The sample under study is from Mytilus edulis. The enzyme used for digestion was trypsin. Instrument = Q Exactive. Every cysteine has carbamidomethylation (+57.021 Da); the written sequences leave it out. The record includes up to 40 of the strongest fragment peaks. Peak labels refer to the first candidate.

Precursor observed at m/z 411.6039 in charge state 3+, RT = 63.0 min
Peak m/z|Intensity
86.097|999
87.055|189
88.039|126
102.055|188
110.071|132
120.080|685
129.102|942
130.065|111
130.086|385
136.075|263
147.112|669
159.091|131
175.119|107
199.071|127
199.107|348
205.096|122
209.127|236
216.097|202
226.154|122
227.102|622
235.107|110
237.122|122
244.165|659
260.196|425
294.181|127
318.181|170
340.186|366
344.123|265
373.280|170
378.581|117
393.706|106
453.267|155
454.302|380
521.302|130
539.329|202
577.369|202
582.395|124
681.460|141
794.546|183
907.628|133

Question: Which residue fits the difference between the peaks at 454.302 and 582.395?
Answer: A gap of 128.093 fits lysine (K), residue mass 128.095.

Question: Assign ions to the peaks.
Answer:
| m/z | ion |
|---|---|
| 86.10 | immonium L/I |
| 129.10 | y1-H2O |
| 147.11 | y1 |
| 244.17 | y2 |
| 130.09 | y1-NH3 |
| 454.30 | y4 |
| 340.19 | internal PEI |
| 102.06 | immonium E |
| 794.55 | y7 |
| 453.27 | internal PEII |
| 681.46 | y6 |
| 907.63 | y8 |
| 582.40 | y5 |
| 226.15 | y2-H2O |
| 378.58 | y10+++ |

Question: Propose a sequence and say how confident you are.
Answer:
#1 VPEIIVKPLPK (very strong, 99%)